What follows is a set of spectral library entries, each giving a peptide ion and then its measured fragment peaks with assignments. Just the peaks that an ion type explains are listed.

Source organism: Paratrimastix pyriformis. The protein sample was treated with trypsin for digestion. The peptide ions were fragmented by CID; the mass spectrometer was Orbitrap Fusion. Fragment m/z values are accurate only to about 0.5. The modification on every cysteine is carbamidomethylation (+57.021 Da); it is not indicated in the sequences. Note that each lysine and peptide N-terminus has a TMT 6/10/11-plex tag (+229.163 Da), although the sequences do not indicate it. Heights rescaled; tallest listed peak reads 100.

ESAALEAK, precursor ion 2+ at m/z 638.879
331.27 18 a1
359.29 47 b1
376.30 37 y1
418.18 6 a2
446.26 28 b2
447.25 100 y2
448.15 6 y2+i
489.15 14 a3
499.29 4 b3-H2O
517.20 36 b3
518.04 7 b3+i
558.31 7 y3-H2O
560.33 17 a4
576.38 62 y3
588.30 64 b4
629.91 90 precursor-H2O^2
689.43 48 y4
701.34 42 b5
760.39 45 y5
761.35 6 y5+i
830.40 90 b6
901.47 29 b7
918.71 86 y7
How sure: high